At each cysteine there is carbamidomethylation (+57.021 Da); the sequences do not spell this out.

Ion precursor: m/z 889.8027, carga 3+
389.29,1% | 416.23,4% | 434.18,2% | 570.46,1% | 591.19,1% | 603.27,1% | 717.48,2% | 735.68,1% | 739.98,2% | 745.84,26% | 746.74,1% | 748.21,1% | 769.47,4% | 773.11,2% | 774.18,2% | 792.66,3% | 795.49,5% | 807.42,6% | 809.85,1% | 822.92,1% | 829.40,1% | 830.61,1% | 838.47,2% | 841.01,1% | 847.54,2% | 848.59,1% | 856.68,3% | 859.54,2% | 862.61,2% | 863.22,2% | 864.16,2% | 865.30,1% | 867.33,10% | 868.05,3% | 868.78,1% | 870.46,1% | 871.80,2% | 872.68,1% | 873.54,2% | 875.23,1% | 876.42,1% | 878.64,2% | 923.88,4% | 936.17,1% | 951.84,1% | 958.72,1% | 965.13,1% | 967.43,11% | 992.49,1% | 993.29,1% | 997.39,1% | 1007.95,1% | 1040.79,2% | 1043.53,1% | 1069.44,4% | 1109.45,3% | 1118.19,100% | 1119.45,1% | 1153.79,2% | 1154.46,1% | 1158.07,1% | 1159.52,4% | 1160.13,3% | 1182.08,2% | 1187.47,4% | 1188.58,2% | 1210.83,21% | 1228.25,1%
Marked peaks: y17++ = 867.33; y18++ = 923.88; y19++ = 967.43; y21++ = 1069.44; y22+++ = 745.84; y25+++ = 807.42; b5 = 434.18; b25++ = 1210.83; b5-H2O = 416.23
Possible sequences:
- TFGGAPGFSLGSPLSSPVFPR[+28.0313]AGFGTK [very weak, 30%]

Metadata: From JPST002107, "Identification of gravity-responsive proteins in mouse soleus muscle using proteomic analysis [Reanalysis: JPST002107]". Source organism: Mus musculus. Experimental condition: strain: C57BL/6J; material: soleus muscle; treatment: hypergravity. Digestion protease: trypsin. The mass spectrometer used for acquisition was LTQ Orbitrap Elite. Fragments were measured at unit resolution, so match them within 0.5 m/z.